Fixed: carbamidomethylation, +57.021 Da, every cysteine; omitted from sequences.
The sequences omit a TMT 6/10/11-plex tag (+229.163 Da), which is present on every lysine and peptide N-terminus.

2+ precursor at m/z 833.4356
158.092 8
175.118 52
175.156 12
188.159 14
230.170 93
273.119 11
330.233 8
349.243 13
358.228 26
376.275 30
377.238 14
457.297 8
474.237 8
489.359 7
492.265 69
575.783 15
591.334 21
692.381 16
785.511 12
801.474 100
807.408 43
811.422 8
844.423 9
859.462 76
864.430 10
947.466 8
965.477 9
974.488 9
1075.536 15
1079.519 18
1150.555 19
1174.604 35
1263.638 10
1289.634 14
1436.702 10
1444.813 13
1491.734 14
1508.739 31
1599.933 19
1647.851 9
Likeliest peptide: FDVTDGTNALIDR [0.99]
Modified residues: only the fixed ones; Theoretical neutral mass: 1664.8573 Da; Precursor error: -0.4 ppm; Cleavages seen: 11 of 12; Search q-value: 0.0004; Protein match: FRAS1-related extracellular matrix protein 2 (Frem2, Q6NVD0); Protein positions: 1385-1397; Protein's organism: Mus musculus; Measured neutral mass: 1664.857 Da; Residues the ladder does not order: I11-D12
Identified fragments:
158.092 8 y1-17
175.118 52 y1
175.156 12 ?
188.159 14 ?
230.170 93 intact tag
273.119 11 y2-17
330.233 8 ?
349.243 13 a1
358.228 26 ?
376.275 30 ?
377.238 14 b1
457.297 8 ?
474.237 8 ?
489.359 7 ?
492.265 69 b2
575.783 15 ?
591.334 21 b3
692.381 16 b4
785.511 12 ?
801.474 100 ?
807.408 43 b5
811.422 8 ?
844.423 9 ?
859.462 76 y8
864.430 10 b6
947.466 8 b7-18
965.477 9 b7
974.488 9 y9
1075.536 15 y10
1079.519 18 b8
1150.555 19 b9
1174.604 35 y11
1263.638 10 b10
1289.634 14 y12
1436.702 10 ?
1444.813 13 ?
1491.734 14 ?
1508.739 31 ?
1599.933 19 ?
1647.851 9 ?

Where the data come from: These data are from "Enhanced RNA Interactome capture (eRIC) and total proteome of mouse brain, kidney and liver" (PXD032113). The biological material was derived from Mus musculus. Sample details: strain: C57BL/6J; genotype: wild type. Proteolysis: trypsin. MS/MS acquired on Orbitrap Fusion Lumos.